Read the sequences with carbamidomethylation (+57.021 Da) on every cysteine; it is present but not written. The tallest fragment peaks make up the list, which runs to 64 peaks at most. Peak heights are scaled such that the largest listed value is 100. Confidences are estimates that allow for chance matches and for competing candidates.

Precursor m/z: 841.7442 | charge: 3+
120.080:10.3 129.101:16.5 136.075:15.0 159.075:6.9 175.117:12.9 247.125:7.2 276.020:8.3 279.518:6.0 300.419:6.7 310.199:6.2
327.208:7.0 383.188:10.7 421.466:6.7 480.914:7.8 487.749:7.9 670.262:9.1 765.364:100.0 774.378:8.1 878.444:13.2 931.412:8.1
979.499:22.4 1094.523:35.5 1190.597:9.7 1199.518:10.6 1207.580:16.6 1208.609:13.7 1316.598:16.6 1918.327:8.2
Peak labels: [(120.080, "immonium F"), (159.075, "internal-GT"), (175.117, "y1"), (383.188, "y6^2"), (765.364, "y6"), (878.444, "y7"), (931.412, "b8"), (979.499, "y8"), (1094.523, "y9"), (1190.597, "y10-17"), (1199.518, "b11-18"), (1207.580, "y10"), (1316.598, "b12")]
Shortlist:
* AKEDNIEMQGTVLDTLPNTMFR (90%)
Molecular formula: C107H175N29O37S2 | Neutral mass: 2522.211 Da | Order not fixed by the main ion series: A1-M8, Q9-V12, P17-F21

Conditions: Enzyme used for proteolysis: trypsin. These are HCD spectra acquired on Orbitrap Exploris 480.